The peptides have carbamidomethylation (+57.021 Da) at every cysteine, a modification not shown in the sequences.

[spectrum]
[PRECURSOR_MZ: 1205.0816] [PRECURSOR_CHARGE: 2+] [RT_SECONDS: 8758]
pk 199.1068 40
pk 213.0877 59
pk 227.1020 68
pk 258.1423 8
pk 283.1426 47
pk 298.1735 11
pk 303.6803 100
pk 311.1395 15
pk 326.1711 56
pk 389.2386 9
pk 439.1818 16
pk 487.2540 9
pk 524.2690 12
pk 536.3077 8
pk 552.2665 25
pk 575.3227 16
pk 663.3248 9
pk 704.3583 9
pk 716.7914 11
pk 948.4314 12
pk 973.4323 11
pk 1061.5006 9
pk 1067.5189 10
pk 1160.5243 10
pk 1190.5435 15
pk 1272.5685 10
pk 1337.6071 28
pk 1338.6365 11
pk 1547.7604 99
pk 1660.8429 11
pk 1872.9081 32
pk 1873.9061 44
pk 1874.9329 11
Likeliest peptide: YFPEPDLPIFEIEDEWIEK (prob. 99%)
Mods: none; Mass error: +0.9 ppm; Intensity explained: 56%; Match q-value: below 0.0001; Protein match: Aspartyl/glutamyl-tRNA(Asn/Gln) amidotransferase subunit B (gatB, Q8DSG6); Protein's organism: Streptococcus mutans; Measured neutral mass: 2408.149 Da; Order not fixed by the main ion series: Y1-F2, P3-E4, P5-D6, P8-I9, E13-D14, I17-K19
Identified fragments: 1547.7604 = y12, 326.1711 = internal PDL, 283.1426 = a2, 1873.9061 = y15 isotope, 1872.9081 = y15, 1337.6071 = y10, 552.2665 = internal PEPDL, 575.3227 = y4, 439.1818 = internal PEPD, 1190.5435 = y9, 311.1395 = b2, 948.4314 = y7, 1660.8429 = y13, 704.3583 = y5, 487.2540 = internal PIFE, 389.2386 = y3, 1061.5006 = y8, 536.3077 = internal PDLPI, 258.1423 = y2-18

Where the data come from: In terms of species, the sample is from Streptococcus mutans serotype C. Conditions of this sample: material: cytoplasmic membrane; medium: Terleckyj defined medium; genotype: wild type. Proteolysis: trypsin. Instrument: Q Exactive HF.